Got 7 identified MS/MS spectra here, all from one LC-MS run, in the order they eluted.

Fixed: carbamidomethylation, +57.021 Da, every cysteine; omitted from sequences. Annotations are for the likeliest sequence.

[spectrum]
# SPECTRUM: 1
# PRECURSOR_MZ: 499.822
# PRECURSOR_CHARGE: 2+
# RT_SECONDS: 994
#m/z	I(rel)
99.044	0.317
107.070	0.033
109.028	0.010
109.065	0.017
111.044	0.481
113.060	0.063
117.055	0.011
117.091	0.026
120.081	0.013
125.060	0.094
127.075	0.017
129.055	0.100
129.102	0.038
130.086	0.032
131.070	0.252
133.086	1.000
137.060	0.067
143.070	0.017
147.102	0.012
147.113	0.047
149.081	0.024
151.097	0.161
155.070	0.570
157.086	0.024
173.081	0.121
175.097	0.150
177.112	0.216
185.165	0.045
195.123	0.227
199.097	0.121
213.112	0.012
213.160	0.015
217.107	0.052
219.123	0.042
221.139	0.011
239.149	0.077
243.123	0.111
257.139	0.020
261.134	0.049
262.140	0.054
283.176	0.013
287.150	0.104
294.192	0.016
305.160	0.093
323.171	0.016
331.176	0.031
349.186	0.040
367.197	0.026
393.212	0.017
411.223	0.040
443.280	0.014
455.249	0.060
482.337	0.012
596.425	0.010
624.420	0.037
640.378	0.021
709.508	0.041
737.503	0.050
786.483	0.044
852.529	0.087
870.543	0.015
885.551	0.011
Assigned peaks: 147.113 [y1 +K]; 262.140 [y2 +D]; 786.483 [y7]; 885.551 [y8 +V]; 443.280 [y8 2+]; 213.160 [b2 +LV]; 624.420 [b6]; 737.503 [b7 +I]; 852.529 [b8 +D]; 129.102 [y1-H2O]; 130.086 [y1-NH3]; 185.165 [a2]; 596.425 [a6]; 709.508 [a7]
Potential peptides:
1. LVLRAAIDK (prob. 0.90)

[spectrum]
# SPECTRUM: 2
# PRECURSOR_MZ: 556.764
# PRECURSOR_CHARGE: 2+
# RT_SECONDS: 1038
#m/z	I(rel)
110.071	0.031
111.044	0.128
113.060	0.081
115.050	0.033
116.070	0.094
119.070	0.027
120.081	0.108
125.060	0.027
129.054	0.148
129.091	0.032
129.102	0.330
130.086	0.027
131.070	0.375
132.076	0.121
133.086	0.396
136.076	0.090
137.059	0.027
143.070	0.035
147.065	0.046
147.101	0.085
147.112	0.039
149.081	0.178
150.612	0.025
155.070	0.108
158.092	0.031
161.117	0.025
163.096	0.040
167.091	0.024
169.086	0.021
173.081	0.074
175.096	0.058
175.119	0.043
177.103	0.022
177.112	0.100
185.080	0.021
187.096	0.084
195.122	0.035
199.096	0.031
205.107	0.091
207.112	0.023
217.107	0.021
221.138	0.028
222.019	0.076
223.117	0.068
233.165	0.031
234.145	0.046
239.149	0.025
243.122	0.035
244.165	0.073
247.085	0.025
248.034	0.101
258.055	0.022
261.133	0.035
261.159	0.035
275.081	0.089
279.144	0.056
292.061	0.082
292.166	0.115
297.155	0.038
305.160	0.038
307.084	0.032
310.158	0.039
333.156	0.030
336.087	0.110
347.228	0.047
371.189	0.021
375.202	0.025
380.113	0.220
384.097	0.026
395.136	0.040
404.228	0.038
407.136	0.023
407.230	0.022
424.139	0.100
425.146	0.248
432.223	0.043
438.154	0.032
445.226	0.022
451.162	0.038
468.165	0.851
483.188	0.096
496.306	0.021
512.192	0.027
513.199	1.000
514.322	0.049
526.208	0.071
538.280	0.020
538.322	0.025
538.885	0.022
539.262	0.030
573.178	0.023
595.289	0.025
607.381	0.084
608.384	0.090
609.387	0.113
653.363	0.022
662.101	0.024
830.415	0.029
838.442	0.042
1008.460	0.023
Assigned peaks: 116.070 [y1 +P]; 244.165 [y2 +K]; 407.230 [y3 +Y]; 653.363 [y5 +FV]; 838.442 [y8 +GGA]; 275.081 [b2 +NC]; 258.055 [b2-NH3]; 247.085 [a2]; 120.081 [F immonium]; 136.076 [Y immonium]
Potential peptides:
1. NCGGAFVYKP (prob. 0.90)

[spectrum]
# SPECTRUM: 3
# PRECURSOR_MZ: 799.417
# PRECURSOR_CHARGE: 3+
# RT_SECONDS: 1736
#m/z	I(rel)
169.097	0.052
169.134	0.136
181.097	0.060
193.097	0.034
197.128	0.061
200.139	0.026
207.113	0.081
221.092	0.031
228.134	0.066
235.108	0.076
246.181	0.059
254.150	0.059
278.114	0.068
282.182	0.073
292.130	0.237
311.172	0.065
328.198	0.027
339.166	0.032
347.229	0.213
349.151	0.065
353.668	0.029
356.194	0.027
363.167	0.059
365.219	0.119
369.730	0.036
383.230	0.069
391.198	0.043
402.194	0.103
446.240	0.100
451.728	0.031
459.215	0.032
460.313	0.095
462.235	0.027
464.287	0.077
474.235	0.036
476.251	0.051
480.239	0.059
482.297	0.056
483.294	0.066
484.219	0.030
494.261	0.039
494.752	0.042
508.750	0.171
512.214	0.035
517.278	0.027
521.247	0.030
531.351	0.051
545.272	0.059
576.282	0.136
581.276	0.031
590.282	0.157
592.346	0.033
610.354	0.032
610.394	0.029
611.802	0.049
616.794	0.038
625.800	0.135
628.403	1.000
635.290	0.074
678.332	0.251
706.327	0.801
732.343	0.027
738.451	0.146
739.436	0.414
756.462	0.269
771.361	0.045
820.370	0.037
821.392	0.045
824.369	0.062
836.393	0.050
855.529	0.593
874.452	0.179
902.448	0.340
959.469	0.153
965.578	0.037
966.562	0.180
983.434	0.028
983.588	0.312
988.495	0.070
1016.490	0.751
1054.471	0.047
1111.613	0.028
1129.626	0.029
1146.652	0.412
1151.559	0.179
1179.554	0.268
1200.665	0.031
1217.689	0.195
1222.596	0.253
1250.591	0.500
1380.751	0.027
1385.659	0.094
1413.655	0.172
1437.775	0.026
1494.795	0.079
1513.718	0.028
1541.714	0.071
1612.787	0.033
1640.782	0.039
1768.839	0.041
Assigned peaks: 246.181 [y2 +VK]; 347.229 [y3 +T]; 460.313 [y4 +L]; 531.351 [y5 +A]; 628.403 [y6 +P]; 756.462 [y7 +Q]; 855.529 [y8 +V]; 983.588 [y9 +Q]; 1146.652 [y10 +Y]; 1217.689 [y11 +A]; 1380.751 [y12 +Y]; 1437.775 [y13 +G]; 1494.795 [y14 +G]; 521.247 [b5]; 635.290 [b7 +GG]; 706.327 [b8 +A]; 353.668 [b8 2+]; 402.194 [b9 2+ +P]; 902.448 [b10 +V]; 451.728 [b10 2+]; 959.469 [b11 +G]; 480.239 [b11 2+]; 1016.490 [b12 +G]; 508.750 [b12 2+]; 1179.554 [b13 +Y]; 590.282 [b13 2+]; 1250.591 [b14 +A]; 625.800 [b14 2+]; 1413.655 [b15 +Y]; 1541.714 [b16 +Q]; 771.361 [b16 2+]; 1640.782 [b17 +V]; 1768.839 [b18 +Q]; 610.394 [y6-H2O]; 738.451 [y7-H2O]; 739.436 [y7-NH3]; 369.730 [y7-H2O 2+]; 965.578 [y9-H2O]; 966.562 [y9-NH3]; 483.294 [y9-H2O 2+]; 1129.626 [y10-NH3]; 1200.665 [y11-NH3]; 581.276 [b13-H2O 2+]; 616.794 [b14-H2O 2+]; 678.332 [a8]; 874.452 [a10]; 988.495 [a12]; 1151.559 [a13]; 1222.596 [a14]; 1385.659 [a15]; 1513.718 [a16]; 1612.787 [a17]; 169.097 [int AP]; 169.134 [int PV-CO]; 193.097 [int GY-CO]; 197.128 [int PV]; 200.139 [int QV-CO]; 207.113 [int YA-CO]; 221.092 [int GY]; 228.134 [int QV]; 235.108 [int YA]; 254.150 [int PVG]; 278.114 [int GGY]; 282.182 [int PAL]; 292.130 [int YQ]; 311.172 [int PVGG]; 349.151 [int YGGA]; 356.194 [int QVQ]; 363.167 [int AYQ]; 383.230 [int PALT]; 391.198 [int YQV]; 462.235 [int AYQV]; 474.235 [int PVGGY]; 482.297 [int PALTV]; 545.272 [int PVGGYA]
Potential peptides:
1. SRGGYGGAPVGGYAYQVQPALTVK (prob. 0.99)

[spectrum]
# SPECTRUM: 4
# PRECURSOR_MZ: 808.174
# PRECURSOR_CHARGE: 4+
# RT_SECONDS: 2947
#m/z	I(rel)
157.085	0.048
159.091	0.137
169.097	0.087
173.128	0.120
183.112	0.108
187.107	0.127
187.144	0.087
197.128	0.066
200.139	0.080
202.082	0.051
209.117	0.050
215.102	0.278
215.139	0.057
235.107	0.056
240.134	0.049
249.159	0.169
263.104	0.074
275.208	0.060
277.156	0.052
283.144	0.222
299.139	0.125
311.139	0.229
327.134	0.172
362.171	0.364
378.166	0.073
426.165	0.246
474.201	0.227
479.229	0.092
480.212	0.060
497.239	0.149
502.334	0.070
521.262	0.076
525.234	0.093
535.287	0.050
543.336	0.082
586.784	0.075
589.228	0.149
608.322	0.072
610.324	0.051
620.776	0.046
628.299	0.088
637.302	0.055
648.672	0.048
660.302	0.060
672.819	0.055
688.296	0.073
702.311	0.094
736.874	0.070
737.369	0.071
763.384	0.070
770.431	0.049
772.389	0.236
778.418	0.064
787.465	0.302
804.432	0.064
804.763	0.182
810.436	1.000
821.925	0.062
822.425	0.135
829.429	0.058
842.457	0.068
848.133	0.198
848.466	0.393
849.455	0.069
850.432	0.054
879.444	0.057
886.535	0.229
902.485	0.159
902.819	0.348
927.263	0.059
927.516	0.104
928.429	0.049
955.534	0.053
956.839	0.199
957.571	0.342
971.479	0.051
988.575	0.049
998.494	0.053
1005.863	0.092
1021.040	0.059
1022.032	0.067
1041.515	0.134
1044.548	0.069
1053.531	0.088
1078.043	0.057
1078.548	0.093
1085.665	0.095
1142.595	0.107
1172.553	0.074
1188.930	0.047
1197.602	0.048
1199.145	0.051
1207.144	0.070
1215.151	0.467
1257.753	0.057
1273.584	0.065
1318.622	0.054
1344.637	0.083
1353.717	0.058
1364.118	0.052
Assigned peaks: 275.208 [y2 +KK]; 502.334 [y4 +LN]; 787.465 [y7 +GVE]; 886.535 [y8 +V]; 957.571 [y9 +A]; 1085.665 [y10 +K]; 543.336 [y10 2+]; 1257.753 [y12 +TA]; 1215.151 [y23 2+]; 810.436 [y23 3+]; 848.133 [y24 3+ +L]; 902.485 [y25 3+ +Y]; 956.839 [y26 3+ +Y]; 1005.863 [y27 3+ +F]; 215.102 [b2 +VD]; 362.171 [b3 +F]; 525.234 [b4 +Y]; 688.296 [b5 +Y]; 187.107 [a2]; 497.239 [a4]; 660.302 [a5]; 426.165 [int DFY]; 474.201 [int FYY]; 589.228 [int DFYY]; 848.466 [y24 3+ iso1]; 902.819 [y25 3+ iso1]
Potential peptides:
1. VDFYYLPGSSPCRSVIMTAKAVGVELNKK (prob. 0.90)

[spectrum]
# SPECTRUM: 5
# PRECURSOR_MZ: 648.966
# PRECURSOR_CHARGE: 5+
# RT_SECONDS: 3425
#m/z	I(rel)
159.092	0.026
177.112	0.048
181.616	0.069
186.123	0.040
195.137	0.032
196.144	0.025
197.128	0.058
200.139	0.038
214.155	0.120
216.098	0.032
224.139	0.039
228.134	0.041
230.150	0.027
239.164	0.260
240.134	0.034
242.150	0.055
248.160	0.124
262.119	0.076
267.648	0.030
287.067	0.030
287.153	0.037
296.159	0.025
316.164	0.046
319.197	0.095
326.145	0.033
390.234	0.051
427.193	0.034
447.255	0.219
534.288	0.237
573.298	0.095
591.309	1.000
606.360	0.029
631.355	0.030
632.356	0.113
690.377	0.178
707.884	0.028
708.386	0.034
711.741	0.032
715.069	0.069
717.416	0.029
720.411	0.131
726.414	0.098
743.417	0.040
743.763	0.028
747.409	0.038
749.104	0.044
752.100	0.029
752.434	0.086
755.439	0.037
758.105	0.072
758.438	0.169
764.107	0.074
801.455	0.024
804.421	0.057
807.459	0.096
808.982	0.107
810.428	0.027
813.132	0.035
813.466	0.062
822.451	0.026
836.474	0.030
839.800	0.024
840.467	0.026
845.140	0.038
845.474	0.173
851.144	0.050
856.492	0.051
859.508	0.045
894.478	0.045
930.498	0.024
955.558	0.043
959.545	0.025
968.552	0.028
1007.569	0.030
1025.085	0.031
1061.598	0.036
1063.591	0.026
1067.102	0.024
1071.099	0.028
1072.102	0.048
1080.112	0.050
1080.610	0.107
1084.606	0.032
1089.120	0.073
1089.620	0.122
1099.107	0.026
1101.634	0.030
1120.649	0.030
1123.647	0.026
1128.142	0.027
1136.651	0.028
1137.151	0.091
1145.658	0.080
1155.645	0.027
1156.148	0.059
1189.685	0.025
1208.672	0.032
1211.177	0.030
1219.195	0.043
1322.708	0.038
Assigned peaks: 248.160 [y2 +TK]; 319.197 [y3 +A]; 390.234 [y4 +A]; 447.255 [y5 +G]; 534.288 [y6 +S]; 267.648 [y6 2+]; 591.309 [y7 +G]; 296.159 [y7 2+]; 690.377 [y8 +V]; 804.421 [y9 +N]; 1322.708 [y24 2+]; 242.150 [b2 +QI]; 1101.634 [b9]; 1089.120 [b18 2+]; 726.414 [b18 3+]; 1145.658 [b19 2+ +I]; 764.107 [b19 3+]; 1219.195 [b20 2+ +F]; 813.132 [b20 3+]; 851.144 [b21 3+ +N]; 230.150 [y2-H2O]; 573.298 [y7-H2O]; 287.153 [y7-H2O 2+]; 224.139 [b2-H2O]; 856.492 [b7-NH3]; 955.558 [b8-NH3]; 1084.606 [b9-NH3]; 606.360 [b10-H2O 2+]; 707.884 [b12-NH3 2+]; 1080.112 [b18-H2O 2+]; 1080.610 [b18-NH3 2+]; 1136.651 [b19-H2O 2+]; 1137.151 [b19-NH3 2+]; 214.155 [a2]; 200.139 [int LN-CO]; 216.098 [int SGA]; 228.134 [int LN]; 262.119 [int FN]; 708.386 [b12-NH3 2+ iso1]; 813.466 [b20 3+ iso1]; 1089.620 [b18 2+ iso1]
Potential peptides:
1. QILNKYLVEKSDLLVRYTIFNVGSGAATK (prob. 0.90)

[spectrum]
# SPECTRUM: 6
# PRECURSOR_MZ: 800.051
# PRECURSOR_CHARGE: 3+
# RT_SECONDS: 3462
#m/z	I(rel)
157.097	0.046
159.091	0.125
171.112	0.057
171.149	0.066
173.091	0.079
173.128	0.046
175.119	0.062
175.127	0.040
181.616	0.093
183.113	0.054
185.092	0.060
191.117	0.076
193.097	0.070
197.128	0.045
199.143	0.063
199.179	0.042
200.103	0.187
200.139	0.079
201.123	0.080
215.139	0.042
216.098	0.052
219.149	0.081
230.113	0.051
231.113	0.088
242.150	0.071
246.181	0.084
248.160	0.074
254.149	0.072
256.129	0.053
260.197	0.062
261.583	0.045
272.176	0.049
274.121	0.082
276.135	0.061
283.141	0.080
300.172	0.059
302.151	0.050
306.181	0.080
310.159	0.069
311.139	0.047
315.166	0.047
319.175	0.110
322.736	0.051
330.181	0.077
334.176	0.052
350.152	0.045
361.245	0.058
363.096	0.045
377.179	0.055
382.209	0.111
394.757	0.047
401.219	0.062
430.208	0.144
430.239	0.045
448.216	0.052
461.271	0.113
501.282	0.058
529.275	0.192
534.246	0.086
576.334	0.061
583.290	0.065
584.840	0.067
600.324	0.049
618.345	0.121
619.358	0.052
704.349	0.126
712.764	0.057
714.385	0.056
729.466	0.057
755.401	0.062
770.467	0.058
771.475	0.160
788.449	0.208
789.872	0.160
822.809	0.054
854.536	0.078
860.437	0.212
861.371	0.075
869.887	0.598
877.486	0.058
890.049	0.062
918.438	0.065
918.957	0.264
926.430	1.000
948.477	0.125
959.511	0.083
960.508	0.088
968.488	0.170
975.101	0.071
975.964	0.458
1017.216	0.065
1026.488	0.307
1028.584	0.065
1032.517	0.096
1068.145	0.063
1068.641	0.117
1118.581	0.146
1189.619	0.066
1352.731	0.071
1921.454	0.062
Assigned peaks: 246.181 [y2 +VK]; 461.271 [y4 +SQ]; 789.872 [y14 2+]; 869.887 [y15 2+ +C]; 926.430 [y16 2+ +L]; 975.964 [y17 2+ +V]; 1026.488 [y18 2+ +T]; 200.103 [b3 +AGA]; 448.216 [b5 +FT]; 861.371 [y15-NH3 2+]; 430.208 [b5-H2O]; 529.275 [b6-H2O]; 276.135 [int GAF]; 315.166 [int SQV]; 363.096 [int CSD]; 377.179 [int GAFT]
Potential peptides:
1. AGAFTVLCSDEEEAARVMSQVK (prob. 0.90)

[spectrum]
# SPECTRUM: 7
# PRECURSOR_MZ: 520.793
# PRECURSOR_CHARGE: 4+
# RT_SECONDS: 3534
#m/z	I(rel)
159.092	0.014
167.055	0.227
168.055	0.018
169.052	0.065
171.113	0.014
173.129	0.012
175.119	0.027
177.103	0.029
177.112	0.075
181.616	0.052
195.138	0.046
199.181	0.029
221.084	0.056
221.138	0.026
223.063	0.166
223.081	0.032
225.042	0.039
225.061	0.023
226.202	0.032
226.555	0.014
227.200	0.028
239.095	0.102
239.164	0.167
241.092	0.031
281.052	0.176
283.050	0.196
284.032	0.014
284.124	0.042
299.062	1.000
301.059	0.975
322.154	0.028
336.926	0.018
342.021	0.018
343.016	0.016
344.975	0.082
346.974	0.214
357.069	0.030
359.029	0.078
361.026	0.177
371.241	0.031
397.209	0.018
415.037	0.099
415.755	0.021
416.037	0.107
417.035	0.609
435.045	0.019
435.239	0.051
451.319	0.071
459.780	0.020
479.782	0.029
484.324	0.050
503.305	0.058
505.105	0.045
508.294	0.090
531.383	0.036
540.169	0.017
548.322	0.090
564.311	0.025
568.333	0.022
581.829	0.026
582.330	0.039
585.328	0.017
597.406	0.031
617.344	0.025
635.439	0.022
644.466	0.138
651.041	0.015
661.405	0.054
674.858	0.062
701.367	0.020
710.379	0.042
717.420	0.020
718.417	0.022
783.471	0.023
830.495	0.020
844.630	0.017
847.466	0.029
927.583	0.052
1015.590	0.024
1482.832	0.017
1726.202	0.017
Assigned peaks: 175.119 [y1 +R]; 322.154 [y2 +M[Oxidation]]; 435.239 [y3 +L]; 548.322 [y4 +I]; 661.405 [y5 +L]; 847.466 [y7 +DA]; 717.420 [b7]; 830.495 [b8 +I]; 415.755 [b8 2+]; 479.782 [b9 2+ +Q]; 1015.590 [b10 +G]; 508.294 [b10 2+]; 581.829 [b11 2+ +F]; 617.344 [b12 2+ +A]; 674.858 [b13 2+ +D]; 710.379 [b14 2+ +A]; 371.241 [y3-CH4SO]; 484.324 [y4-CH4SO]; 597.406 [y5-CH4SO]; 783.471 [y7-CH4SO]; 701.367 [b14-H2O 2+]
Potential peptides:
1. HRPVGIGIQGFADALILM[Oxidation]R (prob. 0.90)

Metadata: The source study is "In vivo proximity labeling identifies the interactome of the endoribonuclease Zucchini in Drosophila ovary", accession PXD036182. Sample organism: Drosophila melanogaster. Sample conditions: material: ovary; extract: streptavidin-enriched biotinylated peptides. The proteins underwent trypsin digestion. Instrument: Orbitrap Eclipse, HCD.